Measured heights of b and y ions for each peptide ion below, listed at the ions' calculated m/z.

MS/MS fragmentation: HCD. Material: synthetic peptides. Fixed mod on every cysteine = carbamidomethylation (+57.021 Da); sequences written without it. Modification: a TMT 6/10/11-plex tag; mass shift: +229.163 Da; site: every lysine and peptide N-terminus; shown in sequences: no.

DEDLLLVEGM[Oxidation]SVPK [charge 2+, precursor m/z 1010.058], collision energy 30
345.197 6 b1
376.276 4 y1
473.328 100 y2
474.240 5 b2
572.397 6 y3
589.267 27 b3
659.429 6 y4
702.351 13 b4
815.435 23 b5
863.486 6 y6
928.519 31 b6
992.528 6 y7
1027.587 22 b7
1091.597 4 y8
1156.630 9 b8
1204.681 3 y9
1213.651 2 b9
1317.765 1 y10
1360.687 1 b10
1430.849 2 y11
1447.719 2 b11
1546.787 3 b12

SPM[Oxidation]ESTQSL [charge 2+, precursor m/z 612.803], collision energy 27
132.102 20 y1
219.134 100 y2
317.202 12 b1
347.193 28 y3
561.290 32 b3
690.333 84 b4
777.365 76 b5
878.413 88 b6
1006.471 88 b7

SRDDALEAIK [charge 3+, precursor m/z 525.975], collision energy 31
245.184 1 y2++
294.669 13 b3++
352.182 100 b4++
376.276 32 y1
387.701 13 b5++
444.243 16 b6++
489.360 21 y2
508.764 46 b7++
544.283 30 b8++
560.397 30 y3
600.825 12 b9++
689.440 18 y4
703.357 3 b4
774.394 3 b5
802.524 5 y5
873.561 29 y6
887.478 2 b6
988.588 4 y7
1016.521 4 b7
1087.558 6 b8
1200.642 1 b9

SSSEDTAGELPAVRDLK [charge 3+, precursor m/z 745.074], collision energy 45
317.202 32 b1
376.276 45 y1
380.748 2 y4++
404.234 20 b2
430.282 3 y5++
489.360 57 y2
491.266 19 b3
514.327 15 y7++
570.869 19 y8++
604.387 28 y3
620.309 28 b4
663.901 2 y10++
699.419 4 y11++
735.336 100 b5
749.943 9 y12++
760.488 4 y4
807.457 3 y13++
836.383 31 b6
859.556 2 y5
872.931 4 b15++
907.421 21 b7
915.494 2 y15++
930.593 4 y6
959.010 2 y16++
964.442 38 b8
1027.646 27 y7
1093.485 46 b9
1140.730 9 y8
1206.569 9 b10
1269.773 4 y9
1326.794 12 y10
1397.831 7 y11
1498.879 4 y12
1613.906 2 y13

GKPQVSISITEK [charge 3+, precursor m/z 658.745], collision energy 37
287.192 3 b1
322.728 15 b2++
371.255 3 b3++
376.276 33 y1
435.284 48 b4++
484.818 42 b5++
505.318 24 y2
528.334 100 b6++
584.876 36 b7++
606.366 64 y3
628.392 58 b8++
644.450 14 b2
665.893 1 y10++
684.934 11 b9++
719.450 23 y4
735.458 9 b10++
799.980 5 b11++
806.482 58 y5
844.522 4 y11++
869.561 6 b4
919.566 14 y6
968.629 5 b5
1006.598 27 y7
1055.661 7 b6
1105.667 6 y8
1168.745 4 b7
1233.725 1 y9
1255.777 5 b8
1330.778 12 y10
1368.861 2 b9

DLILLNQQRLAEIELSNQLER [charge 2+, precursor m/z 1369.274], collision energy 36
175.119 36 y1
345.197 17 b1
458.281 19 b2
571.365 26 b3
659.347 4 y5
684.449 24 b4
746.379 7 y6
797.533 12 b5
818.983 4 b12++
849.960 4 y14++
859.463 20 y7
911.576 5 b6
913.990 4 y15++
940.046 6 b14++
988.506 7 y8
996.588 3 b15++
1027.553 8 y17++
1039.635 5 b7
1084.095 5 y18++
1097.126 4 b17++
1101.590 19 y9
1161.155 8 b18++
1167.693 6 b8
1197.179 100 y20++
1217.697 5 b19++
1230.632 7 y10
1282.218 11 b20++
1301.670 7 y11
1323.795 5 b9
1414.754 7 y12
1636.958 7 b12
1879.085 4 b14

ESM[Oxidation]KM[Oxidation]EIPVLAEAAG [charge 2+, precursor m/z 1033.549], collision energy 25
359.213 5 b1
531.277 5 y6
670.354 39 b7++
718.880 2 b8++
727.398 27 y8
768.414 37 b9++
824.956 51 b10++
860.475 49 b11++
924.996 80 b12++
960.515 100 b13++
996.033 80 b14++
1226.616 2 b6
1339.700 22 b7
1535.821 2 b9

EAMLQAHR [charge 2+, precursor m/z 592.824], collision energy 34
175.119 100 y1
312.178 11 y2
359.213 34 b1
383.215 8 y3
430.250 20 b2
505.768 11 b7++
511.274 8 y4
561.290 35 b3
624.358 11 y5
674.374 25 b4
755.398 13 y6
802.433 45 b5
826.435 38 y7
873.470 62 b6
1010.529 30 b7

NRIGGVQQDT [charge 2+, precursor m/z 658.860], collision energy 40
120.066 36 y1
235.092 20 y2
344.213 17 b1
363.151 6 y3
364.224 36 b5++
413.758 30 b6++
477.788 71 b7++
500.314 26 b2
541.817 43 b8++
599.331 100 b9++
670.420 6 b4
727.441 23 b5
826.510 30 b6
954.568 30 b7

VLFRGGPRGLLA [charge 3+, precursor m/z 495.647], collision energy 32
203.139 73 y2
329.239 64 b1
373.245 100 y4
401.760 9 b5++
430.271 14 b6++
442.323 64 b2
448.775 9 y9++
478.798 9 b7++
522.309 9 y10++
556.848 9 b8++
578.851 41 y11++
589.391 27 b3
626.398 14 y6
641.901 5 b10++
683.420 9 y7
740.441 68 y8
745.492 14 b4

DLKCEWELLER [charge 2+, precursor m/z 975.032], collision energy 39
175.119 100 y1
304.162 13 y2
345.197 90 b1
417.246 12 y3
458.281 26 b2
530.330 50 y4
552.810 43 b5++
645.849 28 b6++
710.371 56 b7++
746.395 4 y9++
766.913 12 b8++
802.937 11 y10++
815.539 16 b3
823.455 2 b9++
845.452 39 y6
887.976 3 b10++
974.494 8 y7
975.570 58 b4
1104.612 22 b5
1134.525 19 y8
1290.692 7 b6
1419.734 12 b7
1491.783 6 y9
1532.818 2 b8
1604.867 12 y10
1774.945 10 b10

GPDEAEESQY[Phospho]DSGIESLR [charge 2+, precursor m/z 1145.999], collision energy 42
175.119 63 y1
287.192 36 b1
288.203 13 y2
375.235 42 y3
384.244 4 b2
499.271 100 b3
504.278 11 y4
617.362 5 y5
628.314 37 b4
674.383 14 y6
699.351 25 b5
761.415 88 y7
828.394 31 b6
876.442 4 y8
957.436 22 b7
1044.468 7 b8
1172.527 7 b9
1334.562 6 y11

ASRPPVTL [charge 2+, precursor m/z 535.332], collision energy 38
132.102 8 y1
233.150 51 y2
301.207 22 b1
321.200 6 b4++
369.727 8 b5++
419.261 18 b6++
429.271 10 y4
469.785 31 b7++
526.324 100 y5
544.340 22 b3
682.425 2 y6
769.457 12 y7
837.514 2 b6

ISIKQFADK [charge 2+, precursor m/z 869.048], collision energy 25
343.254 17 b1
376.276 100 y1
430.286 4 b2
491.303 8 y2
543.370 7 b3
562.340 6 y3
597.866 2 y6++
623.900 2 b7++
654.408 4 y7++
681.413 37 b8++
697.924 16 y8++
709.408 7 y4
837.467 12 y5
900.628 9 b4
1028.687 5 b5
1175.755 6 b6
1194.725 7 y6
1246.792 7 b7
1307.809 3 y7
1361.819 82 b8
1394.841 18 y8